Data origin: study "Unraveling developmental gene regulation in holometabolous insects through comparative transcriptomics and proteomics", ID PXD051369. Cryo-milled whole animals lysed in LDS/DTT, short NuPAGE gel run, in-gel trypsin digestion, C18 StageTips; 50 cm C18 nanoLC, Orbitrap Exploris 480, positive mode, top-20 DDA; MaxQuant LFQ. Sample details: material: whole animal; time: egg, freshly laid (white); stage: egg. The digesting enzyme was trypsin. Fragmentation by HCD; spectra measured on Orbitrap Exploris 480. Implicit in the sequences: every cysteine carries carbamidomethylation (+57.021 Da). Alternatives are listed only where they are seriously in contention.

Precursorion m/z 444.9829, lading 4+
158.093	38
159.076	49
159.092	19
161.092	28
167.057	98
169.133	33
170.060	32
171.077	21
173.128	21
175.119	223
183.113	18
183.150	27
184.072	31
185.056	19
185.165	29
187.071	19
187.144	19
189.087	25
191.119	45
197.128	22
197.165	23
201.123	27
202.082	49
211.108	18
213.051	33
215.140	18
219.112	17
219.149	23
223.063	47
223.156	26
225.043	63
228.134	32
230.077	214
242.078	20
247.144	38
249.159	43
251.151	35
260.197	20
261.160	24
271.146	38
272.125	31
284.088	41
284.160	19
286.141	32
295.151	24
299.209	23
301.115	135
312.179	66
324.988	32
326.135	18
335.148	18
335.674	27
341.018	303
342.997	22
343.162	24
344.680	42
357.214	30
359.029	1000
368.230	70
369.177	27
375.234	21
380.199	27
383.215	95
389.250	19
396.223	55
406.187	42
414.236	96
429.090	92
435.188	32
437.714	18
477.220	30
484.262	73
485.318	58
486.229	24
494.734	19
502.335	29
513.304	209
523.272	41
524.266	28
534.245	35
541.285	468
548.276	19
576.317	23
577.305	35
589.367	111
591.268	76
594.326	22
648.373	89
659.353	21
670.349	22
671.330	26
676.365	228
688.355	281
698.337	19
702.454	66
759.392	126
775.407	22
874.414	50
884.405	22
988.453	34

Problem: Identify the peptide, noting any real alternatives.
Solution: KLGDVYINDAFGTAHR (0.99)

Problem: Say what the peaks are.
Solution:
  175.119 y1
  312.179 y2
  383.215 y3
  484.262 y4
  541.285 y5
  271.146 y5(2+)
  688.355 y6
  344.680 y6(2+)
  759.392 y7
  380.199 y7(2+)
  874.414 y8
  437.714 y8(2+)
  988.453 y9
  494.734 y9(2+)
  299.209 b3
  414.236 b4
  513.304 b5
  676.365 b6
  158.093 y1-NH3
  295.151 y2-NH3
  523.272 y5-H2O
  524.266 y5-NH3
  670.349 y6-H2O
  671.330 y6-NH3
  335.674 y6-H2O(2+)
  396.223 b4-H2O
  648.373 a6
  272.125 internal GDV
  286.141 internal LGD
  301.115 internal NDA
  343.162 internal IND
  435.188 internal GDVY

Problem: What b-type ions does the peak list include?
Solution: b3, b4, b5 and b6.

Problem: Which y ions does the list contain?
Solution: y1, y2, y3, y4, y5, y6, y7, y8 and y9.